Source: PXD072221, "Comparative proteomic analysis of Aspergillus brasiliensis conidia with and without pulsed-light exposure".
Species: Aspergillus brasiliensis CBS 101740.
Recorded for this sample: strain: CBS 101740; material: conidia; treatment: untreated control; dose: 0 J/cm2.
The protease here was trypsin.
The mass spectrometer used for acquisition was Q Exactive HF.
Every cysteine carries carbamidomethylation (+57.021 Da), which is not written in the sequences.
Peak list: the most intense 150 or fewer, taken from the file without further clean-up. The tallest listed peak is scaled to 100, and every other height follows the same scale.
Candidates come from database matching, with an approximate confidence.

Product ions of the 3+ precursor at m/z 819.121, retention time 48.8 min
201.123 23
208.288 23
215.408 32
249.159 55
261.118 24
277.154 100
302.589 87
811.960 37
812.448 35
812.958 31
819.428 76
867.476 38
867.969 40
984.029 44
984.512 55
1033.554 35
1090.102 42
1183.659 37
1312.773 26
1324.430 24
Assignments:
277.154: b2
249.159: a2
984.029: y17^2
1090.102: y19^2
867.969: y15-NH3^2+i
867.476: y15-NH3^2
811.960: y14^2
1183.659: y10
1033.554: y18^2
201.123: int VT
Proposed sequence: YLIVTDQPVDKPLKIEETTPR
ID confidence: strong, 90%
Mods: none; Matched intensity: 52%; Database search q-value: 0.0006; Source protein: DUF1682 domain protein (ASPBRDRAFT_126970, A0A1L9UGQ9); Position in protein: 296-316; Organism: Aspergillus brasiliensis; Observed mass: 2454.341 Da; Order not fixed by the main ion series: Y1-L2, T5-Q7, P8-K11, P12-R21